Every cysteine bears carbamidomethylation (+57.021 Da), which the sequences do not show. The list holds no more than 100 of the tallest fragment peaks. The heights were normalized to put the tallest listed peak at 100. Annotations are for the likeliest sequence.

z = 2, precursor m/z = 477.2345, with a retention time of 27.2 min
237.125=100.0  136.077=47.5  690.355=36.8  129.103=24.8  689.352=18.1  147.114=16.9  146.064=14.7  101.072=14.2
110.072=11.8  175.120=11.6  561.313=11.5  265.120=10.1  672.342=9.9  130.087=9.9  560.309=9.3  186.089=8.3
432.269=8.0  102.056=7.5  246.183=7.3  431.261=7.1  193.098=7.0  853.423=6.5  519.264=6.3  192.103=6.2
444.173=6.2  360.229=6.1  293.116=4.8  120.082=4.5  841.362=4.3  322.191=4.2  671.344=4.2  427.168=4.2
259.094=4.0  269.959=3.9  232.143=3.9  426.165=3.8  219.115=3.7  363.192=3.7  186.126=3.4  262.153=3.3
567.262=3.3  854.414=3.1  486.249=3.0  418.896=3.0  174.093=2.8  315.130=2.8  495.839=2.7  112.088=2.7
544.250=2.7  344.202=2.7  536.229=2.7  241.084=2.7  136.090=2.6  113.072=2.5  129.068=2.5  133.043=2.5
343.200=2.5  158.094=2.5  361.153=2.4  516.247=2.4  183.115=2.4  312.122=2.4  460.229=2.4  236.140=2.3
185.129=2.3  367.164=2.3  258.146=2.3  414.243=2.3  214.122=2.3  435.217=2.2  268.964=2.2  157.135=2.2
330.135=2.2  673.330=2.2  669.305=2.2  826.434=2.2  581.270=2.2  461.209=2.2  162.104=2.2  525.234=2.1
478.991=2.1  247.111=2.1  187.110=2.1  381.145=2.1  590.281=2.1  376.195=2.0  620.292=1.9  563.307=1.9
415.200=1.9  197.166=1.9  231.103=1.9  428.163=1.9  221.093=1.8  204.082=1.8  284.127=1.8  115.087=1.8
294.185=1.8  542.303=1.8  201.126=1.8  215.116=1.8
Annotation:
Imm-E	102.056
y1-18	129.103
y1-17	130.087
Imm-Y	136.077
y1	147.114
a2	237.125
y2	246.183
b2-18	247.111
b2	265.120
internal-EEA-18	312.122
internal-EAN	315.130
internal-EEA	330.135
y3-17	343.200
y3	360.229
y4	431.261
internal-EEAN	444.173
y5-18	542.303
y5	560.309
y6-18	671.344
y6	689.352
Top candidate: TYEEANVK, almost certain
Formula: C41H64N10O16; Intensity explained: 47%; Bond coverage: 6 of 7; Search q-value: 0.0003; Taxon: Bombyx mori; Order taken from the database: T1-Y2

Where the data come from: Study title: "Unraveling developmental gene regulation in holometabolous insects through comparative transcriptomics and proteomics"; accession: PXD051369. Biological source: Bombyx mori. Conditions of this sample: material: whole animal; time: egg, freshly laid (white); stage: egg. Enzymatic digestion was performed using trypsin. The fragmentation method was HCD, and the measurements were made on Orbitrap Exploris 480.